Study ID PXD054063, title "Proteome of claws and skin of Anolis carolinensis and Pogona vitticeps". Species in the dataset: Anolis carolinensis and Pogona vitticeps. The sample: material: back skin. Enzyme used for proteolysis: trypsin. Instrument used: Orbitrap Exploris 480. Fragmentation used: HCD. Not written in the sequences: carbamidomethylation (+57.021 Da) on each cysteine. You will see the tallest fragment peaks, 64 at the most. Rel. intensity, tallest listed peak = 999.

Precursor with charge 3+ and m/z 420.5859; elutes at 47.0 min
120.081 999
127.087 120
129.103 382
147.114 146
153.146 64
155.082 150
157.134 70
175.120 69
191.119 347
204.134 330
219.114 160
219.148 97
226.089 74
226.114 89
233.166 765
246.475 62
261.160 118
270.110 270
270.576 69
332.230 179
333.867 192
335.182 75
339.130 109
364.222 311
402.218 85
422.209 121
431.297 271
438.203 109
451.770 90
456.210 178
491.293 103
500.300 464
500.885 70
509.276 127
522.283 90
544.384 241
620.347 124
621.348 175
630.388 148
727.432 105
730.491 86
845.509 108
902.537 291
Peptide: IFPGDSVIVKGK 0.99
Monoisotopic mass: 1258.7285 Da | Precursor mass error: +5.8 ppm | Bonds covered: 9 of 11 | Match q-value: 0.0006 | Precursor neutral mass: 1258.736 Da | Stretches of unproven order: I1-F2, S6-V7
Peak assignments:
immonium F 120.081
PG-CO internal 127.087
y1-H2O 129.103
y1 147.114
PG internal 155.082
y2 204.134
a2 233.166
b2 261.160
PGD internal 270.110
y3 332.230
y10+++ 333.867
y4 431.297
y9++ 451.770
PGDSV internal 456.210
y10-H2O++ 491.293
y10++ 500.300
y5 544.384
y7 730.491
y8 845.509
y9 902.537